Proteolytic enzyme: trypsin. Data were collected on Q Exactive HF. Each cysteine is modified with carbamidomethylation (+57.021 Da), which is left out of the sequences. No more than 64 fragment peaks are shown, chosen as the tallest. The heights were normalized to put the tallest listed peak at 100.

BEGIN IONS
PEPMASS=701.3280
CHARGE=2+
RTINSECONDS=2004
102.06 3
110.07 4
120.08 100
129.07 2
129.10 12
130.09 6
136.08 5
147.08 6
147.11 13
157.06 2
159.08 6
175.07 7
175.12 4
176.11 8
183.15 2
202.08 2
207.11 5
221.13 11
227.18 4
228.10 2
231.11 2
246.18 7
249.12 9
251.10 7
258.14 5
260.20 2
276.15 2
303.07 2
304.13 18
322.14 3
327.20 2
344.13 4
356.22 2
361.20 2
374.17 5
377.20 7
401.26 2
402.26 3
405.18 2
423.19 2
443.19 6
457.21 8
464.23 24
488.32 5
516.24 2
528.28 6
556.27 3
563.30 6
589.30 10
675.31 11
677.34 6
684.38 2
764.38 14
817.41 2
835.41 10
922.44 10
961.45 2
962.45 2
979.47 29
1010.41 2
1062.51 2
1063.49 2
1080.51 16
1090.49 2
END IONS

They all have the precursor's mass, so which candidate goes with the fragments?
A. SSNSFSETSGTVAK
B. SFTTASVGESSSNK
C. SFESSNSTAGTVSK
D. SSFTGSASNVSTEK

Answer: D, SSFTGSASNVSTEK. Matched fragment ions of the b and y series: 2 for A, 1 for B, 1 for C and 14 for D.

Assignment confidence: 0.99
Annotated peaks: 147.11 -> y1, 276.15 -> y2, 377.20 -> y3, 464.23 -> y4, 563.30 -> y5, 677.34 -> y6, 764.38 -> y7, 835.41 -> y8, 922.44 -> y9, 979.47 -> y10, 1080.51 -> y11, 175.07 -> b2, 322.14 -> b3, 423.19 -> b4, 129.10 -> y1-H2O, 130.09 -> y1-NH3, 258.14 -> y2-H2O, 817.41 -> y8-H2O, 961.45 -> y10-H2O, 1062.51 -> y11-H2O, 1063.49 -> y11-NH3, 157.06 -> b2-H2O, 304.13 -> b3-H2O, 405.18 -> b4-H2O, 147.08 -> a2, 159.08 -> int(TG), 202.08 -> int(SN), 221.13 -> int(FT-CO), 231.11 -> int(FT-H2O), 249.12 -> int(FT), 102.06 -> imm(E), 120.08 -> imm(F), 962.45 -> y10-H2O isotope